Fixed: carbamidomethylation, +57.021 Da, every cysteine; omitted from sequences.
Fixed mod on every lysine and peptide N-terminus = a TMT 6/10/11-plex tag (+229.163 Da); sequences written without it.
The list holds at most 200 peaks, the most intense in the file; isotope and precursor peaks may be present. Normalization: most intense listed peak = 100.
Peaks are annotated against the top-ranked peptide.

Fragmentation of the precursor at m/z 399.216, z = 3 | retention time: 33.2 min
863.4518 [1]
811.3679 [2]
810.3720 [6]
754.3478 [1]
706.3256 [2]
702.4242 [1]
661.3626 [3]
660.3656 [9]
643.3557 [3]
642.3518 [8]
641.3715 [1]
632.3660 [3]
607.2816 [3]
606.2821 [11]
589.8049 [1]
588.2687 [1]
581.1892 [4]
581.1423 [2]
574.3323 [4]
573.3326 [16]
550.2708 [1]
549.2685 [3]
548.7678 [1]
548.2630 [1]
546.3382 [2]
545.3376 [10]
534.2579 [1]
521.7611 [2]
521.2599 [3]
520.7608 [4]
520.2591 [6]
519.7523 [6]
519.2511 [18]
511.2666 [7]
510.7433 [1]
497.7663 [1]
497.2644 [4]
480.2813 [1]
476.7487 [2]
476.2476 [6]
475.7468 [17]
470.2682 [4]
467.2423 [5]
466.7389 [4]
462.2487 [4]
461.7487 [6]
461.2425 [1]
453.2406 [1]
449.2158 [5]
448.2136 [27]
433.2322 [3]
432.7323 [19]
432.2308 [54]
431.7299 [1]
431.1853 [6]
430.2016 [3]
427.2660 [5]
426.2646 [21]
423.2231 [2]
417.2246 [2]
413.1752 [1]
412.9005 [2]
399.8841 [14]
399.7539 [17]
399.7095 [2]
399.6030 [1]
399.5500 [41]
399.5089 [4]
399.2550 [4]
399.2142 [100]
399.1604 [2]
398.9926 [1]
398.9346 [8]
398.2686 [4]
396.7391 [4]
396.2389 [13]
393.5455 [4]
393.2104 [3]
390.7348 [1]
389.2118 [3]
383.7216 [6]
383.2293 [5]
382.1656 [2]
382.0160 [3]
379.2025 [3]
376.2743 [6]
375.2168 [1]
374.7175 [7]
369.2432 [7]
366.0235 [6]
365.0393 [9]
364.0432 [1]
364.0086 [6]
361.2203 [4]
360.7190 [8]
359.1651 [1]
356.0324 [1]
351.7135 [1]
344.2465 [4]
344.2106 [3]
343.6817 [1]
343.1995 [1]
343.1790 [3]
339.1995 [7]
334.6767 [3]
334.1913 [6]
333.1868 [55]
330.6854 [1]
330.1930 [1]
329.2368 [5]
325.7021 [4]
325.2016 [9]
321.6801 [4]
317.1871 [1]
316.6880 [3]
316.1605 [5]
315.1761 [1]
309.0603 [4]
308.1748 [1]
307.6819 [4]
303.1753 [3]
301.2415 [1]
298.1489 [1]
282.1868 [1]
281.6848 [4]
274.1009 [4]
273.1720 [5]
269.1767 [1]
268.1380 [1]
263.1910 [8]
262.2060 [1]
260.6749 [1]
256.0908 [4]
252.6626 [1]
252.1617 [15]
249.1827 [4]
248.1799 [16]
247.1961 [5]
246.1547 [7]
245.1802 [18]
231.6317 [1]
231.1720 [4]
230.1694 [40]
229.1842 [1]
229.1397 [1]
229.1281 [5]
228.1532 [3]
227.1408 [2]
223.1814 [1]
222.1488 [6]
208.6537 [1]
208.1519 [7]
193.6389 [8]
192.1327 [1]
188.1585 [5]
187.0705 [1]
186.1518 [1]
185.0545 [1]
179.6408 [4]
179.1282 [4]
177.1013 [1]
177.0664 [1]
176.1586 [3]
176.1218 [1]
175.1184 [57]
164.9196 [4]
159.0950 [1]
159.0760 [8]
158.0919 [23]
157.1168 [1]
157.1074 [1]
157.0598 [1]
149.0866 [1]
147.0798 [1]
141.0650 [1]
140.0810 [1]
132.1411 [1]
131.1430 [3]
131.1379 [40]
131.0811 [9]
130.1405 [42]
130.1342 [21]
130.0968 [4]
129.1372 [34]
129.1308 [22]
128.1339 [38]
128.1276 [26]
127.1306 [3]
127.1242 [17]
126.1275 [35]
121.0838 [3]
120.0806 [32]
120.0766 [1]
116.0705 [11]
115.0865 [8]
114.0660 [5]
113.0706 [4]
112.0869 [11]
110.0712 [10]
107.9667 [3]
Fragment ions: 175.1184 y1 +R, 246.1547 y2 +A, 333.1868 y3 +S, 448.2136 y4 +N[Deamidated], 519.2511 y5 +A, 606.2821 y6 +S, 810.3720 y8 +GF, 193.6389 b1^2 +R, 222.1488 b2^2 +G, 339.1995 b4^2 +FS, 374.7175 b5^2 +A, 863.4518 b6 +N[Deamidated], 432.2308 b6^2, 475.7468 b7^2 +S, 511.2666 b8^2 +A, 157.1074 y1-H2O, 158.0919 y1-NH3, 229.1281 y2-NH3, 315.1761 y3-H2O, 316.1605 y3-NH3, 430.2016 y4-H2O, 431.1853 y4-NH3, 588.2687 y6-H2O, 426.2646 b2-NH3, 573.3326 b3-NH3, 660.3656 b4-NH3, 330.1930 b4-H2O^2, 330.6854 b4-NH3^2, 423.2231 b6-H2O^2, 466.7389 b7-H2O^2, 393.2104 precursor-H2O^3, 399.2142 precursor^3, 131.0811 int. SA-CO, 141.0650 int. SA-H2O, 159.0760 int. SA, 187.0705 int. AN[Deamidated], 256.0908 int. SAN[Deamidated]-H2O, 274.1009 int. SAN[Deamidated], 112.0869 R-NH3 immonium, 120.0806 F immonium, 230.1694 whole tag, 126.1275 reporter, 127.1242 reporter, 127.1306 reporter, 128.1276 reporter, 128.1339 reporter, 129.1308 reporter, 129.1372 reporter, 130.1342 reporter, 130.1405 reporter, 131.1379 reporter, 131.1430 reporter, 121.0838 F immonium 13C, 132.1411 reporter 13C, 159.0950 y1-NH3 13C, 176.1218 y1 13C, 231.1720 whole tag 13C, 334.1913 y3 13C, 375.2168 b5^2 13C, 393.5455 precursor-H2O^3 13C, 399.5500 precursor^3 13C, 427.2660 b2-NH3 13C, 432.7323 b6^2 13C, 433.2322 b6^2 13C2, 449.2158 y4 13C, 476.2476 b7^2 13C, 476.7487 b7^2 13C2, 520.2591 y5 13C, 521.2599 y5 13C2, 574.3323 b3-NH3 13C, 607.2816 y6 13C, 811.3679 y8 13C
Proposed sequence: RGFSAN[Deamidated]SAR
Estimated confidence: confident, 99%
Formula: C47[13C]4H83N16[15N]O16; Theoretical neutral mass: 1194.6308 Da; Bond coverage: 8 of 8; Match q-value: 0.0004; Neutral mass: 1194.626 Da

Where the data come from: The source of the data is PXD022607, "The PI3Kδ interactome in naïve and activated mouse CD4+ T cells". The material is from Mus musculus. Conditions of this sample: material: CD4+ T cell blasts; extract: streptavidin affinity purification; mixed: p110δ-AviTag vs control pull-down, unstimulated vs TCR-stimulated. Protease for the digest: trypsin. Run on Q Exactive Plus, fragmented with HCD.